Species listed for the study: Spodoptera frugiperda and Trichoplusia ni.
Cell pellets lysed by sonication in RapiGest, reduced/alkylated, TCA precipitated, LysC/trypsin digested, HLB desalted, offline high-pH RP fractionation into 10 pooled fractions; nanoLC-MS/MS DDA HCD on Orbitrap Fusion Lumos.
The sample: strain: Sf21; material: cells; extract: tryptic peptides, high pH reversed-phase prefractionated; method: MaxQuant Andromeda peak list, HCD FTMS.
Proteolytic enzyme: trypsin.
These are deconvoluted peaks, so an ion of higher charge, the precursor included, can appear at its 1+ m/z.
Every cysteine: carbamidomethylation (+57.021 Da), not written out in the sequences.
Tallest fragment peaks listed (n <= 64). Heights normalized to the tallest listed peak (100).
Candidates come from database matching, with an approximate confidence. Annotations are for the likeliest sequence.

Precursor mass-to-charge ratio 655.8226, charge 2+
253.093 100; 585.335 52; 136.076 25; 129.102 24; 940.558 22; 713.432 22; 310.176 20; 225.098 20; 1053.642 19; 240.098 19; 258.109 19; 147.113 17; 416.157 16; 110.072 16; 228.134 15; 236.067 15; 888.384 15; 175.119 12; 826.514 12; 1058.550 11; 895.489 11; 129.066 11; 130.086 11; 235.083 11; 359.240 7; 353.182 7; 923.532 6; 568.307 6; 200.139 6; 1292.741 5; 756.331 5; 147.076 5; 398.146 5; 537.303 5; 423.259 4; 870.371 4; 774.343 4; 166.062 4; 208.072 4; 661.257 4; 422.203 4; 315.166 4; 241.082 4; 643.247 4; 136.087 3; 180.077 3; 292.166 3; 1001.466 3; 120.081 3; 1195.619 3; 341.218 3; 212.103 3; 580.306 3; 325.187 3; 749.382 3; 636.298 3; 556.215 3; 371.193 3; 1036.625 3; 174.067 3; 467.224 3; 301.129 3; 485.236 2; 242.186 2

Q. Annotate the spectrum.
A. 147.11 y1, 310.18 y2, 423.26 y3, 537.30 y4, 895.49 y8, 1058.55 y9, 1195.62 y10, 253.09 b2, 416.16 b3, 661.26 b6, 774.34 b7, 888.38 b8, 1001.47 b9, 129.10 y1-H2O, 130.09 y1-NH3, 292.17 y2-H2O, 235.08 b2-H2O, 398.15 b3-H2O, 556.22 b5-H2O, 643.25 b6-H2O, 756.33 b7-H2O, 870.37 b8-H2O, 225.10 a2, 200.14 internal LN-CO, 228.13 internal LN, 301.13 internal HY, 315.17 internal SLN, 341.22 internal LNI, 110.07 immonium H, 136.08 immonium Y

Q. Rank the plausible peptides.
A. DHYGTSLNIYK - 99%

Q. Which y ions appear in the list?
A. y1, y2, y3, y4, y8, y9 and y10.

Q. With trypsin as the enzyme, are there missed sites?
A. Zero.

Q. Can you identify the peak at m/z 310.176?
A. m/z 310.176 is y2: the last 2 residues (YK), charge 1+.